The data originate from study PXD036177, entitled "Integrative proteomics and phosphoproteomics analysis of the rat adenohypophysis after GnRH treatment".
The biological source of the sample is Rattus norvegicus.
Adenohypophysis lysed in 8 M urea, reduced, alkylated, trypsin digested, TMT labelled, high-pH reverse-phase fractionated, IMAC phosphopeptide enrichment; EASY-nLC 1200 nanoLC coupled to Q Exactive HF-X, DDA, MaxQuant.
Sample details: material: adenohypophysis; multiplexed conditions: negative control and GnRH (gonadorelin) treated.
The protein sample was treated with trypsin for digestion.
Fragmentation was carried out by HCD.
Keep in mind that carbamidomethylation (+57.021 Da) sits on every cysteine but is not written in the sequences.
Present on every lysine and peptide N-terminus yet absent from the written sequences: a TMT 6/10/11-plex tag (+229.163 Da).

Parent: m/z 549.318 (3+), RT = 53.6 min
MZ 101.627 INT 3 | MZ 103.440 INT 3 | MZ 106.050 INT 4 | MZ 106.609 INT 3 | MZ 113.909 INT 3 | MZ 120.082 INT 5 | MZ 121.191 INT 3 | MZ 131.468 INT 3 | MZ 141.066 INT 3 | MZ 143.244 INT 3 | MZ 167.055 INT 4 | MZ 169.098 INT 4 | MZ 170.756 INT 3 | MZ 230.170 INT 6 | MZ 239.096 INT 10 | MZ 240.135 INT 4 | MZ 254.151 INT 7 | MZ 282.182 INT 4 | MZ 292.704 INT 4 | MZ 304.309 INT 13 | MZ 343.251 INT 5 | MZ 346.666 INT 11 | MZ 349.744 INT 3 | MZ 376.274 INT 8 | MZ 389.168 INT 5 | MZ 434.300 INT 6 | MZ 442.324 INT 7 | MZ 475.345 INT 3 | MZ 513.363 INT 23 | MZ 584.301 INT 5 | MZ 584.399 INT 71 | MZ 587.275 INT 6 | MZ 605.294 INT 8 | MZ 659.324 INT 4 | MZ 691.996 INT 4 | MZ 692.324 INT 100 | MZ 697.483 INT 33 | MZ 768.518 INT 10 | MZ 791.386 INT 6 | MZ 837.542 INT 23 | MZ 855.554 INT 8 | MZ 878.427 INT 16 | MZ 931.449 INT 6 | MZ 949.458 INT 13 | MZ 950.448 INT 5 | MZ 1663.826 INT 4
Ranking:
1. LVAALASVPALPGES with a sodium ion in place of a proton (+21.982 Da) (unlocalised) [90%]
What each peak is: y1 (106.050); y7 (692.324); y8 (791.386); y9 (878.427); y10 (949.458); b1 (343.251); b2 (442.324); b3 (513.363); b4 (584.399); b5 (697.483); b6 (768.518); b7 (855.554); y10-H2O (931.449); b7-H2O (837.542); int PA (169.098); int PAL (282.182); cleaved tag (230.170)